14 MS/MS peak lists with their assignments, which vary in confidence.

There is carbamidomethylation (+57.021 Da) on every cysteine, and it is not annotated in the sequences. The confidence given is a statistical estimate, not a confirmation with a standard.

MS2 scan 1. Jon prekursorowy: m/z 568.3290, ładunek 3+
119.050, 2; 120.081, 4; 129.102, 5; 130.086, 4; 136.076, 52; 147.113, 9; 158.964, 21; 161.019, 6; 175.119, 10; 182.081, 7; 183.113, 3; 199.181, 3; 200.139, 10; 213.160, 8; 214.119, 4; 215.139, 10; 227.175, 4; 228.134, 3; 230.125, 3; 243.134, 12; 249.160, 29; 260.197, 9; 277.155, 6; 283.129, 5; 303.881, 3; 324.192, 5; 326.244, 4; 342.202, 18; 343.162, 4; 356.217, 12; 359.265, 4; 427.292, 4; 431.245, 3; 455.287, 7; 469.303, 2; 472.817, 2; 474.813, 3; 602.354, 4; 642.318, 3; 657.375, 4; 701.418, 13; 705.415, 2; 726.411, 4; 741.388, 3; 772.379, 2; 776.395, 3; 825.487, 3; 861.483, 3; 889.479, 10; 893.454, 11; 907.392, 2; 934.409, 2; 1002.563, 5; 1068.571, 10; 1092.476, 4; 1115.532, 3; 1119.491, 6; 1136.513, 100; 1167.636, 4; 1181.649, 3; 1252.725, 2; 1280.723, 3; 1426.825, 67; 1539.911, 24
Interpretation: YLIDRDLIVNEVLK (high, 99%)
Monoisotopic mass: 1701.9665 Da
Peak identities: 147.113 [y1 +K]; 260.197 [y2 +L]; 359.265 [y3 +V]; 602.354 [y5 +NE]; 701.418 [y6 +V]; 657.375 [y11²⁺]; 1426.825 [y12 +I]; 1539.911 [y13 +L]; 277.155 [b2 +YL]; 776.395 [b6]; 889.479 [b7 +L]; 1002.563 [b8 +I]; 129.102 [y1-H2O]; 130.086 [y1-NH3]; 455.287 [y8-H2O²⁺]; 249.160 [a2]; 861.483 [a7]; 199.181 [int(LI-CO)]; 213.160 [int(IV)]; 214.119 [int(VN)]; 227.175 [int(LI)]; 326.244 [int(LIV)]; 342.202 [int(LID)]; 343.162 [int(VNE)]; 136.076 [imm. Y]

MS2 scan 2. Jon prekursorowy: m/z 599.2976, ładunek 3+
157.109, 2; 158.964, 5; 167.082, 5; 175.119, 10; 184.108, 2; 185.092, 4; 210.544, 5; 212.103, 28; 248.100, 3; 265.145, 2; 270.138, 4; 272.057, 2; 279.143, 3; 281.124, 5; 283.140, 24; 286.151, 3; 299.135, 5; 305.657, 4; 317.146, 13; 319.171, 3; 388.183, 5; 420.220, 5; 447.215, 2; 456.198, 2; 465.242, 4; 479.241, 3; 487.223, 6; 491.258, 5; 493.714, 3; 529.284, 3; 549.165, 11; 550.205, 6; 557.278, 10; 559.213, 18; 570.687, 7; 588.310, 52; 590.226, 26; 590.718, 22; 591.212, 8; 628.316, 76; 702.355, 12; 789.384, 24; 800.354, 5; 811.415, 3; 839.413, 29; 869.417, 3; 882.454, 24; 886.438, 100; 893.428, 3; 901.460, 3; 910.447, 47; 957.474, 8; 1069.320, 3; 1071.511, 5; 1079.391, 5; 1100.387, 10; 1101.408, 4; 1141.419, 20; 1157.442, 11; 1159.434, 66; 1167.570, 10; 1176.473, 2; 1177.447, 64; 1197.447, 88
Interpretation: RANNTAPNAPSNPATGSR (high, 99%)
Monoisotopic mass: 1794.8721 Da
Peak identities: 175.119 [y1 +R]; 319.171 [y3 +GS]; 420.220 [y4 +T]; 491.258 [y5 +A]; 588.310 [y6 +P]; 702.355 [y7 +N]; 789.384 [y8 +S]; 886.438 [y9 +P]; 957.474 [y10 +A]; 479.241 [y10²⁺]; 1071.511 [y11 +N]; 557.278 [b5]; 279.143 [b5²⁺]; 628.316 [b6 +A]; 839.413 [b8 +PN]; 910.447 [b9 +A]; 157.109 [y1-H2O]; 869.417 [y9-NH3]; 270.138 [b5-H2O²⁺]; 305.657 [b6-H2O²⁺]; 893.428 [b9-NH3]; 447.215 [b9-NH3²⁺]; 529.284 [a5]; 811.415 [a8]; 882.454 [a9]; 167.082 [int(PS-H2O)]; 184.108 [int(PN-CO)]; 185.092 [int(PS)]; 212.103 [int(PN)]; 281.124 [int(PSN-H2O)]; 283.140 [int(APN)]; 299.135 [int(PSN)]; 317.146 [int(ATGS)]

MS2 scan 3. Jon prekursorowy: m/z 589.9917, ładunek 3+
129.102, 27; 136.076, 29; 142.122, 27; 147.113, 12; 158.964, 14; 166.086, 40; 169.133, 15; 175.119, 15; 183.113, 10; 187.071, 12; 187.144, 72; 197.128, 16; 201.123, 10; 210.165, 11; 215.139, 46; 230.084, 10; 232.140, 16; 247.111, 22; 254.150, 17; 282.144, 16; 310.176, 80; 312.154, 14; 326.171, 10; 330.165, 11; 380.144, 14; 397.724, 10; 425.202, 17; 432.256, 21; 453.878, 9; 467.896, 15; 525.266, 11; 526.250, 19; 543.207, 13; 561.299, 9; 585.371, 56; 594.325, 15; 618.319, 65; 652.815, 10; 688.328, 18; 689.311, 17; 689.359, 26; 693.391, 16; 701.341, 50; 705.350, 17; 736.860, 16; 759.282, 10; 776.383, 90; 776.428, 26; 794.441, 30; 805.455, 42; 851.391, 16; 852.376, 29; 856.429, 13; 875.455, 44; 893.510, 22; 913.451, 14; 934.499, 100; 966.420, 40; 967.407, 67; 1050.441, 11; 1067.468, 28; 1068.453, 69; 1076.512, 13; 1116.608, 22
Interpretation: KEPAPAVTVVSAGEGSLR (high, 99%)
Monoisotopic mass: 1766.9527 Da
Peak identities: 175.119 [y1 +R]; 432.256 [y4 +GSL]; 561.299 [y5 +E]; 618.319 [y6 +G]; 689.359 [y7 +A]; 776.383 [y8 +S]; 875.455 [y9 +V]; 594.325 [b6]; 693.391 [b7 +V]; 794.441 [b8 +T]; 397.724 [b8²⁺]; 893.510 [b9 +V]; 776.428 [b8-H2O]

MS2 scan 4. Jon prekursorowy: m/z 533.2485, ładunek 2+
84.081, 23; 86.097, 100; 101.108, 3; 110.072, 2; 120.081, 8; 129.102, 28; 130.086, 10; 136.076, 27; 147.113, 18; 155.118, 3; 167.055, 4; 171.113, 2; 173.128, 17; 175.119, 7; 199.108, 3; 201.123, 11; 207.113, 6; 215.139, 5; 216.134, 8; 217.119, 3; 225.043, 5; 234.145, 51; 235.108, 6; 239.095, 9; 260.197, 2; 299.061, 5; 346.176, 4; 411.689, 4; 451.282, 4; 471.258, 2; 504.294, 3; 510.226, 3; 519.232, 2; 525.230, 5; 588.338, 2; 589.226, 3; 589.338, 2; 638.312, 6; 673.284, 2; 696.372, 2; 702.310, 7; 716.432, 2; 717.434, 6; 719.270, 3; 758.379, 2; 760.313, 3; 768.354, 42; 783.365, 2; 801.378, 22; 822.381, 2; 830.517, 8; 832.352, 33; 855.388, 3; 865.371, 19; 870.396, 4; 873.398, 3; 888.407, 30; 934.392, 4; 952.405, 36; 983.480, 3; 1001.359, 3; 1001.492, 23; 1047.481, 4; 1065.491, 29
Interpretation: LSYIM[+15.9949]ADSK + a sodium ion in place of a proton (+21.982 Da) (site open) (fairly high, 90%)
Peak identities: 147.113 [y1 +K]; 234.145 [y2 +S]; 589.226 [y5 +M[+15.9949]AD[+21.9819]]; 702.310 [y6 +I]; 865.371 [y7 +Y]; 952.405 [y8 +S]; 201.123 [b2 +LS]; 832.352 [b7]; 129.102 [y1-H2O]; 130.086 [y1-NH3]; 216.134 [y2-H2O]; 217.119 [y2-NH3]; 525.230 [y5-CH4SO]; 638.312 [y6-CH4SO]; 801.378 [y7-CH4SO]; 888.407 [y8-CH4SO]; 934.392 [y8-H2O]; 346.176 [b3-H2O]; 768.354 [b7-CH4SO]; 855.388 [b8-CH4SO]; 173.128 [a2]; 1065.491 [precursor]; 84.081 [imm. K-NH3]; 86.097 [imm. L/I]; 101.108 [imm. K]; 136.076 [imm. Y]

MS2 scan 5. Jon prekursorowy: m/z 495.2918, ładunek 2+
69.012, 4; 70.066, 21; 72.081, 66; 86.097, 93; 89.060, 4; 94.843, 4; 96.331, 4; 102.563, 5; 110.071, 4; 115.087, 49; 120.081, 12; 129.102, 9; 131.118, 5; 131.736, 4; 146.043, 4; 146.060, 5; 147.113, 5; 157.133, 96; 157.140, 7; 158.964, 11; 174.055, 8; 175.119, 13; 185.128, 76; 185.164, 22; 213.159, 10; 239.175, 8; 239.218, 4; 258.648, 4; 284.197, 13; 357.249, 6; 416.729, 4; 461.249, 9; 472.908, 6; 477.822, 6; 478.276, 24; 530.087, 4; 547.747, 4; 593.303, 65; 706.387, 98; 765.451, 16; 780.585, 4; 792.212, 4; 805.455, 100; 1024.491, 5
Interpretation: ALVLDW[+3.9949]LR (fairly high, 90%)
Monoisotopic mass: 988.5706 Da
Peak identities: 175.119 [y1 +R]; 478.276 [y3 +W[+3.9949]L]; 593.303 [y4 +D]; 706.387 [y5 +L]; 805.455 [y6 +V]; 185.128 [b2 +AL]; 284.197 [b3 +V]; 461.249 [y3-NH3]; 157.133 [a2]; 185.164 [int(LV-CO)]; 213.159 [int(LV)]; 72.081 [imm. V]; 86.097 [imm. L/I]

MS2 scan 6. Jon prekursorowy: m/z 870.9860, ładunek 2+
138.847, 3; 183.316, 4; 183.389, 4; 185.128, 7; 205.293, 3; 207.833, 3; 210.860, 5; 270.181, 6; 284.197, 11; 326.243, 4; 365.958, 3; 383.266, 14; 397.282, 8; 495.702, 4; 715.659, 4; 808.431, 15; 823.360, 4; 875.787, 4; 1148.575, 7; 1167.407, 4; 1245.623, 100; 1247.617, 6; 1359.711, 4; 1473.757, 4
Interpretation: IAVVLPPQENVVYSGR (fairly high, 90%)
Monoisotopic mass: 1739.9570 Da
Peak identities: 1148.575 [y10]; 1245.623 [y11 +P]; 185.128 [b2 +IA]; 284.197 [b3 +V]; 383.266 [b4 +V]; 270.181 [int(AVV)]

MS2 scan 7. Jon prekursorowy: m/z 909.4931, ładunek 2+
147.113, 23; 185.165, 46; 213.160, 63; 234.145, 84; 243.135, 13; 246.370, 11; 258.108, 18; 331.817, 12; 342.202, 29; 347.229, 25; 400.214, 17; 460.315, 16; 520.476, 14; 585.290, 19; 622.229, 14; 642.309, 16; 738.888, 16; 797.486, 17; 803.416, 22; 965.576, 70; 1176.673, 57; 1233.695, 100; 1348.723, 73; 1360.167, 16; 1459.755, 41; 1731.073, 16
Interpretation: VLEQN[+0.9840]GPNPAHVTLISK (high, 99%)
Monoisotopic mass: 1816.9683 Da
Peak identities: 147.113 [y1 +K]; 234.145 [y2 +S]; 347.229 [y3 +I]; 460.315 [y4 +L]; 797.486 [y7 +HVT]; 965.576 [y9 +PA]; 1176.673 [y11 +PN]; 1233.695 [y12 +G]; 1348.723 [y13 +N[+0.9840]]; 738.888 [y14²⁺ +Q]; 803.416 [y15²⁺ +E]; 213.160 [b2 +VL]; 342.202 [b3 +E]; 585.290 [b5 +QN[+0.9840]]; 642.309 [b6 +G]; 1459.755 [y14-NH3]; 185.165 [a2]; 243.135 [int(LE)]; 258.108 [int(EQ)]

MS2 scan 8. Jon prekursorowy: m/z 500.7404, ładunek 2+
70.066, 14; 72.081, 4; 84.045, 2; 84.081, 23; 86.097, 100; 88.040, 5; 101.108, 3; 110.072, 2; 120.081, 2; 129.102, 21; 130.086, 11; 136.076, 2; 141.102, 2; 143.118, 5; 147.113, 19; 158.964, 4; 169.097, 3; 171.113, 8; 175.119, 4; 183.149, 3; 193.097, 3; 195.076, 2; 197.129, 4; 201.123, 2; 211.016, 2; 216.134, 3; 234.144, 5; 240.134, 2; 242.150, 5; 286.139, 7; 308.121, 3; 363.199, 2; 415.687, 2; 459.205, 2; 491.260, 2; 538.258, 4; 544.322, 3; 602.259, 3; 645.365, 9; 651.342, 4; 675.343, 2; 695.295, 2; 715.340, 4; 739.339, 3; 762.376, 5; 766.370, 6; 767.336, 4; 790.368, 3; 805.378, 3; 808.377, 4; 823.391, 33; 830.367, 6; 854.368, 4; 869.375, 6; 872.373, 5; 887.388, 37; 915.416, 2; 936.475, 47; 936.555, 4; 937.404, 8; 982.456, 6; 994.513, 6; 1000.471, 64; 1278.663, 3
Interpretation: unassigned

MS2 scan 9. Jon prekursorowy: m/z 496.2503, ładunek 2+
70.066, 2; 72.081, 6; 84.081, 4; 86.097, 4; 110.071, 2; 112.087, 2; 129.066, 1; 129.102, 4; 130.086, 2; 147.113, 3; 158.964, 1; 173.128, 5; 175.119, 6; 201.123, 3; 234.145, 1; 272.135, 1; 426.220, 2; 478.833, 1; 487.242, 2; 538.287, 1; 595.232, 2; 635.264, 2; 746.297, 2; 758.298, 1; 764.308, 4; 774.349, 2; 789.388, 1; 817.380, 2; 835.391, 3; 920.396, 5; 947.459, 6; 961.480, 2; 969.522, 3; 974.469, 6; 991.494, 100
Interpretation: SLLTEHNR, carrying a sodium ion in place of a proton (+21.982 Da) at an undetermined site (very low, 30%); or another sequence or form (medium, 70%)
Peak identities: 175.119 [y1 +R]; 426.220 [y3 +HN]; 201.123 [b2 +SL]; 817.380 [b7]; 272.135 [y2-NH3]; 774.349 [y6-NH3]; 173.128 [a2]; 789.388 [a7]; 487.242 [precursor-H2O²⁺]; 991.494 [precursor]; 86.097 [imm. L/I]; 110.071 [imm. H]; 112.087 [imm. R-NH3]

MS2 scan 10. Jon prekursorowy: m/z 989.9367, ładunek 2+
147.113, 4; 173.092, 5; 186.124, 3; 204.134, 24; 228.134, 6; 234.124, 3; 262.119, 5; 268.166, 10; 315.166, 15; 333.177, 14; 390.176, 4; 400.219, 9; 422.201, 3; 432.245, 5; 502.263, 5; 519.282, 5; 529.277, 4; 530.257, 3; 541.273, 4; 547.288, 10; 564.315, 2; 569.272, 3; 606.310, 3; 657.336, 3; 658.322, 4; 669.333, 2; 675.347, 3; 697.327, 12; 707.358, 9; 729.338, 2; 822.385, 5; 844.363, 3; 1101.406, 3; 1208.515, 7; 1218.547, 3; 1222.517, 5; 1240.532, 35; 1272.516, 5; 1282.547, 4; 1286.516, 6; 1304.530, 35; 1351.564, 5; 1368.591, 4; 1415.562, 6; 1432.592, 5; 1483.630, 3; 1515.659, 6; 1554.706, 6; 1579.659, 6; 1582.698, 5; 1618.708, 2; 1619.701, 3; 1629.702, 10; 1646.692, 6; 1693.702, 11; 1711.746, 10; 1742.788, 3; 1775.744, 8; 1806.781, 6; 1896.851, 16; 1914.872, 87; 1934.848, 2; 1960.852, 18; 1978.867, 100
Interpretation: ATINFQPTM[+15.9949]DDTSSVEGK and a sodium ion in place of a proton (+21.982 Da), position not fixed by the fragments (fairly high, 85%); or another sequence or form (very low, 15%)
Peak identities: 147.113 [y1 +K]; 204.134 [y2 +G]; 333.177 [y3 +E]; 432.245 [y4 +V]; 519.282 [y5 +S]; 606.310 [y6 +S]; 707.358 [y7 +T]; 822.385 [y8 +D]; 1304.530 [y12]; 1432.592 [y13 +Q]; 1579.659 [y14 +F]; 1693.702 [y15 +N]; 1806.781 [y16 +I]; 173.092 [b2 +AT]; 400.219 [b4 +IN]; 547.288 [b5 +F]; 675.347 [b6 +Q]; 1272.516 [b11]; 1646.692 [b15]; 1775.744 [b16 +E]; 186.124 [y2-H2O]; 315.166 [y3-H2O]; 1240.532 [y12-CH4SO]; 1286.516 [y12-H2O]; 1368.591 [y13-CH4SO]; 1415.562 [y13-NH3]; 1515.659 [y14-CH4SO]; 1629.702 [y15-CH4SO]; 1742.788 [y16-CH4SO]; 268.166 [b3-H2O]; 529.277 [b5-H2O]; 530.257 [b5-NH3]; 657.336 [b6-H2O]; 658.322 [b6-NH3]; 1208.515 [b11-CH4SO]; 1483.630 [b14-CH4SO]; 1582.698 [b15-CH4SO]; 1711.746 [b16-CH4SO]; 1618.708 [a15]; 1978.867 [precursor]; 390.176 [int(NFQ)]; 1619.701 [a15+i]

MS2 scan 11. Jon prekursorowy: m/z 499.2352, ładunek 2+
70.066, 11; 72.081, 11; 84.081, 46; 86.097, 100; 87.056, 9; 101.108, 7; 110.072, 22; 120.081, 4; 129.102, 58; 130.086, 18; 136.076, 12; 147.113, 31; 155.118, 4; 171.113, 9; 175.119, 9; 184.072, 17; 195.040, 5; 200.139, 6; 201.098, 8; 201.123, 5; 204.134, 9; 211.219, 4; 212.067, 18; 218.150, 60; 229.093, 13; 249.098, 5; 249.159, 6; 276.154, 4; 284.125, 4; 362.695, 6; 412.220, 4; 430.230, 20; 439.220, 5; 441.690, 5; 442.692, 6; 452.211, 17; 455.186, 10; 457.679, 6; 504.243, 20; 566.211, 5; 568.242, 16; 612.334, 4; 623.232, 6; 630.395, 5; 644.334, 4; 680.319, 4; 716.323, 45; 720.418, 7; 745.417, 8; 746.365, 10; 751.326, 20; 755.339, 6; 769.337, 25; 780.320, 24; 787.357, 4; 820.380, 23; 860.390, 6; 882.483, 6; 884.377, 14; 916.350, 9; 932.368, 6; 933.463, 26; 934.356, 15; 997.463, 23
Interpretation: IGM[+15.9949]LDPDAK plus a sodium ion in place of a proton (+21.982 Da), site not determined (fairly high, 90%)
Peak identities: 147.113 [y1 +K]; 218.150 [y2 +A]; 430.230 [y4 +PD]; 284.125 [y5²⁺ +D[+21.9819]]; 680.319 [y6 +L]; 884.377 [y8 +GM[+15.9949]]; 442.692 [y8²⁺]; 171.113 [b2 +IG]; 568.242 [b5 +M[+15.9949]LD[+21.9819]]; 780.320 [b7 +PD]; 129.102 [y1-H2O]; 130.086 [y1-NH3]; 200.139 [y2-H2O]; 201.123 [y2-NH3]; 412.220 [y4-H2O]; 820.380 [y8-CH4SO]; 504.243 [b5-CH4SO]; 716.323 [b7-CH4SO]; 787.357 [b8-CH4SO]; 997.463 [precursor]; 70.066 [imm. P]; 84.081 [imm. K-NH3]; 86.097 [imm. L/I]; 101.108 [imm. K]

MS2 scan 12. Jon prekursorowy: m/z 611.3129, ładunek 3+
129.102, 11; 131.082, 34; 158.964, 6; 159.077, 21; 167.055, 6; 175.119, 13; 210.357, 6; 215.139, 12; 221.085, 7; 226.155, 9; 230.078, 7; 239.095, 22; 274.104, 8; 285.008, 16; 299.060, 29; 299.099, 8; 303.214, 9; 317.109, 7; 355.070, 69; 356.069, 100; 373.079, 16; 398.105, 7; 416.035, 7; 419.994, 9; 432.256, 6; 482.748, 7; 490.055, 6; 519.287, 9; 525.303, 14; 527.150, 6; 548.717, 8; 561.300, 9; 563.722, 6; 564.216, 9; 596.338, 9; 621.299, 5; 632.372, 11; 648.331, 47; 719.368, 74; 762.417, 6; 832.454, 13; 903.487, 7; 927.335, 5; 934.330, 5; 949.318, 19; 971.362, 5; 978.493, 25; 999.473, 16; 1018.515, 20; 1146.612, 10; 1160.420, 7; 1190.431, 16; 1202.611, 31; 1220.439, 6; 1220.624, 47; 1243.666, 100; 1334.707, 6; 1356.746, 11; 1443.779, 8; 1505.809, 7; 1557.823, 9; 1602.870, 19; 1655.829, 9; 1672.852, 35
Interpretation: SADNSIPKDAIASEEKR selected as M+1 (high, 99%)
Monoisotopic mass: 1829.9119 Da
Peak identities: 175.119 [y1 +R]; 303.214 [y2 +K]; 432.256 [y3 +E]; 561.300 [y4 +E]; 648.331 [y5 +S]; 719.368 [y6 +A]; 832.454 [y7 +I]; 903.487 [y8 +A]; 1018.515 [y9 +D]; 1146.612 [y10 +K]; 1243.666 [y11 +P]; 1356.746 [y12 +I]; 1443.779 [y13 +S]; 1557.823 [y14 +N]; 1672.852 [y15 +D]; 159.077 [b2 +SA]; 274.104 [b3 +D]; 999.473 [b10]; 1655.829 [y15-NH3]; 131.082 [a2]; 226.155 [int(PK)]; 230.078 [int(DN)]; 299.099 [int(DNS-H2O)]; 317.109 [int(DNS)]; 525.303 [int(PKDAI)]; 596.338 [int(PKDAIA)]

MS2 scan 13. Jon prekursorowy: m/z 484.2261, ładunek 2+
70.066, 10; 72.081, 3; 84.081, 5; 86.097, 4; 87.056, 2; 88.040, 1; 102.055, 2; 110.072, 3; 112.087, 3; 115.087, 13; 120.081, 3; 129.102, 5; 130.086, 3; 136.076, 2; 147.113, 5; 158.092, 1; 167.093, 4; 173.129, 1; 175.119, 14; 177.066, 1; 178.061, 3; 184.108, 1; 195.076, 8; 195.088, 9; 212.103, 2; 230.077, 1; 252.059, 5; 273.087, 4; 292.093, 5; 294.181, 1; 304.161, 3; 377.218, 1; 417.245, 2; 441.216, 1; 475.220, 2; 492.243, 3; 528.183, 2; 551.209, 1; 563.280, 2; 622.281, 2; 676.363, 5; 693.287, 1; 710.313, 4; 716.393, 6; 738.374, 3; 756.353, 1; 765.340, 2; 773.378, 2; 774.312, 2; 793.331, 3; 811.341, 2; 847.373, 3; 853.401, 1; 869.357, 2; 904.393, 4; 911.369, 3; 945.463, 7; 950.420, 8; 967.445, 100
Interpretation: NDVAEIER and a sodium ion in place of a proton (+21.982 Da), position not fixed by the fragments (low, 40%); or another sequence or form (low, 60%)
Peak identities: 175.119 [y1 +R]; 304.161 [y2 +E]; 417.245 [y3 +I]; 738.374 [y6 +VAE[+21.9819]]; 853.401 [y7 +D]; 230.077 [b2 +ND]; 551.209 [b5 +VAE[+21.9819]]; 793.331 [b7 +IE]; 158.092 [y1-NH3]; 622.281 [y5-NH3]; 87.056 [a1]; 765.340 [a7]; 475.220 [precursor-H2O²⁺]; 967.445 [precursor]; 72.081 [imm. V]; 86.097 [imm. L/I]; 88.040 [imm. D]; 102.055 [imm. E]; 112.087 [imm. R-NH3]

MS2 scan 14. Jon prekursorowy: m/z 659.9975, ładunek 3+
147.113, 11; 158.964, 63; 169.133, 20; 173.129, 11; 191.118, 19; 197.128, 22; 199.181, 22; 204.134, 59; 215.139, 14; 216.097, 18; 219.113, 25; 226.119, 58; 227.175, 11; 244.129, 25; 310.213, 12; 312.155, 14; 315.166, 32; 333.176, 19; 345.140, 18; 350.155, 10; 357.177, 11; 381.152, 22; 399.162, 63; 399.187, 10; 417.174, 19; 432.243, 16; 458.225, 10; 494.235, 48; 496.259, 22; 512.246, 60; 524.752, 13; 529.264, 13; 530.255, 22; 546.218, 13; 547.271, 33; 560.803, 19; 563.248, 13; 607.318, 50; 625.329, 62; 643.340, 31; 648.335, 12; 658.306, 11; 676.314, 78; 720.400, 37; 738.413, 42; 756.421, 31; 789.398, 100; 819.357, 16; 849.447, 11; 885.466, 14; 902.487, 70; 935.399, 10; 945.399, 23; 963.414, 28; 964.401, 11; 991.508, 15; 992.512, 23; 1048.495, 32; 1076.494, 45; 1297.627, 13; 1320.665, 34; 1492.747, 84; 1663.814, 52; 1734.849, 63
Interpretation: GSVAGNPVDGSILIEDVEGK with a sodium ion in place of a proton (+21.982 Da) (unlocalised) (fairly high, 90%)
Peak identities: 147.113 [y1 +K]; 204.134 [y2 +G]; 333.176 [y3 +E]; 432.243 [y4 +V]; 547.271 [y5 +D]; 676.314 [y6 +E]; 789.398 [y7 +I]; 902.487 [y8 +L]; 1492.747 [y14]; 1663.814 [y16 +GN]; 1734.849 [y17 +A]; 244.129 [b3 +GSV]; 315.166 [b4 +A]; 819.357 [b9]; 963.414 [b11 +GS]; 1076.494 [b12 +I]; 529.264 [y5-H2O]; 658.306 [y6-H2O]; 226.119 [b3-H2O]; 945.399 [b11-H2O]; 1048.495 [a12]; 169.133 [int(PV-CO)]; 197.128 [int(PV)]; 199.181 [int(IL-CO)]; 227.175 [int(IL)]

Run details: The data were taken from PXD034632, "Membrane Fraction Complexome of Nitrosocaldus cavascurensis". The sample under study is from Candidatus Nitrosocaldus cavascurensis. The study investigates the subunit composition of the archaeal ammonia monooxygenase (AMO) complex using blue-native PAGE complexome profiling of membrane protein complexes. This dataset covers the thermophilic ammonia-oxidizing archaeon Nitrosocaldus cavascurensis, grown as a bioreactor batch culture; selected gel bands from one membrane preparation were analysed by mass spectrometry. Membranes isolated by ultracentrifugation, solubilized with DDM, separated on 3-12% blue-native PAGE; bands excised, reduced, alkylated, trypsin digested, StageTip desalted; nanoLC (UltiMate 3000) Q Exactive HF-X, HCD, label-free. Protease for the digest: trypsin. Multiply charged fragments may be listed at their singly charged m/z, since the data were charge-deconvoluted.